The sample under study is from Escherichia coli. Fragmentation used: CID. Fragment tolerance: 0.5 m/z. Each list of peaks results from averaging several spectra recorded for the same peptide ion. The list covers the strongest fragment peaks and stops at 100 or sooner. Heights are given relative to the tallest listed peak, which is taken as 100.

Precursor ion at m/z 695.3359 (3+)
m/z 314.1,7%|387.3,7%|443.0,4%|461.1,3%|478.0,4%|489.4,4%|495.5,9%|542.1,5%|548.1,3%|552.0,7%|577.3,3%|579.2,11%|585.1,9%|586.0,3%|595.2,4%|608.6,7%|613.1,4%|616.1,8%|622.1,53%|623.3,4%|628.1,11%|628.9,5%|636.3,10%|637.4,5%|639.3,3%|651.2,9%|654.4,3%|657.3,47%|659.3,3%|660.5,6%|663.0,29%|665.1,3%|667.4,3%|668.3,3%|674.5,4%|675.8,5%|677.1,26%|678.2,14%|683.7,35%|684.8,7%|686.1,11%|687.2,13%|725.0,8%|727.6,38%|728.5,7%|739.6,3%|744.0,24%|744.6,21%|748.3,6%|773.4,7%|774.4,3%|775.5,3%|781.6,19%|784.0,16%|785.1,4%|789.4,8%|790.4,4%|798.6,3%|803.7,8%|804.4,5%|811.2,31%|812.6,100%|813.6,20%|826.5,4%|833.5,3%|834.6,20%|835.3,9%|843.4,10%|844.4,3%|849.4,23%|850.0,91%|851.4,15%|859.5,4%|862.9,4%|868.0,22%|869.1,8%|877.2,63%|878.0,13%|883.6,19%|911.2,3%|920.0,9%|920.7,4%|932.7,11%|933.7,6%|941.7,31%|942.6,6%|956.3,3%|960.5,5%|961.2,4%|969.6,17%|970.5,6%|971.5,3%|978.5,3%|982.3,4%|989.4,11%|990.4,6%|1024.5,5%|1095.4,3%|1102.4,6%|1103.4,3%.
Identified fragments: 489.4: y4, 636.3: y5 +F, 773.4: y6 +H, 989.4: y8 +SE, 495.5: y8++, 677.1: y11++ +HIL, 727.6: y12++ +T, 784.0: y13++ +L, 812.6: y14++ +G, 877.2: y15++ +E, 585.1: y15+++, 941.7: y16++ +E, 628.1: y16+++, 657.3: y17+++ +S, 461.1: b4, 982.3: b9, 1095.4: b10 +L, 725.0: b13++ +SEH, 920.0: b16++ +FEN, 969.6: b17++ +V, 868.0: y15-H2O++, 932.7: y16-H2O++, 851.4: b8-H2O, 637.4: y5 13C, 774.4: y6 13C, 990.4: y8 13C
Likeliest peptide: DSEEGLTHILSEHFENVK [high, 99%]
Modified residues: none | Molecular formula: C90H138N24O33 | Explained intensity: 40% | Bond coverage: 14 of 17 | Residues the ladder does not order: H8-I9, S11-E12, E15-N16